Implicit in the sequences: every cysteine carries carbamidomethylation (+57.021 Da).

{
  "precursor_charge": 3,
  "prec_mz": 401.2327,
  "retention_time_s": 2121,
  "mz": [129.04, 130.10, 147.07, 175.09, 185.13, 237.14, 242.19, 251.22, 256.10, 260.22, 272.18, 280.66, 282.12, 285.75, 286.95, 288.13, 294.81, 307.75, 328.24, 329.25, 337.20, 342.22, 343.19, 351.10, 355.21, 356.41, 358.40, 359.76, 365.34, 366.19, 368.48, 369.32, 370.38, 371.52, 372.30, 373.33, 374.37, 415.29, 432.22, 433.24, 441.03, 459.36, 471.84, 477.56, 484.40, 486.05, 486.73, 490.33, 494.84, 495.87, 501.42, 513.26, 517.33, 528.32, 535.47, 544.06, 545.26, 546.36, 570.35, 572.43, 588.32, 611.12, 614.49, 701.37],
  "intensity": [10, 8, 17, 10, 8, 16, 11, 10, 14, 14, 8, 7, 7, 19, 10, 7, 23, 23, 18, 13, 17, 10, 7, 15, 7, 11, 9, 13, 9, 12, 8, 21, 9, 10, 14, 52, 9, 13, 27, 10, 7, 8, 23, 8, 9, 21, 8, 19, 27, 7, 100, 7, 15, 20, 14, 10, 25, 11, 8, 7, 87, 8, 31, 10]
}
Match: KQDSEIQILK [99%]
Mods: none | Chemical formula: C52H92N14O18 | Monoisotopic mass: 1200.6714 Da | Mass error: +4.0 ppm | Share of listed intensity explained: 47% | Bond coverage: 6 of 9 | Protein: Nuclear valosin-containing protein-like (Nvl, Q9DBY8)
Peak identities: 147.07: y1, 242.19: y2-H2O, 260.22: y2, 294.81: b5++, 307.75: y5++, 355.21: b3-NH3, 372.30: b3 or y6++, 373.33: y3, 374.37: y3 isotope, 415.29: b7++, 459.36: b4, 471.84: b8++, 484.40: y4-NH3, 501.42: y4, 528.32: b9++ or y9-H2O++, 570.35: b5-H2O, 588.32: b5, 614.49: y5, 701.37: b6

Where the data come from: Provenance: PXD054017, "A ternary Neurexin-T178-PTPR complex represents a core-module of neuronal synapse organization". Species in the dataset: Mus musculus and Rattus norvegicus. Recorded for this sample: material: brain membrane fraction; treatment: affinity purification with anti-CAC1E; method: Orbitrap Elite, CID top10. The digesting enzyme was trypsin. The fragmentation method was CID. The fragment scans are low resolution (about ±0.5 m/z).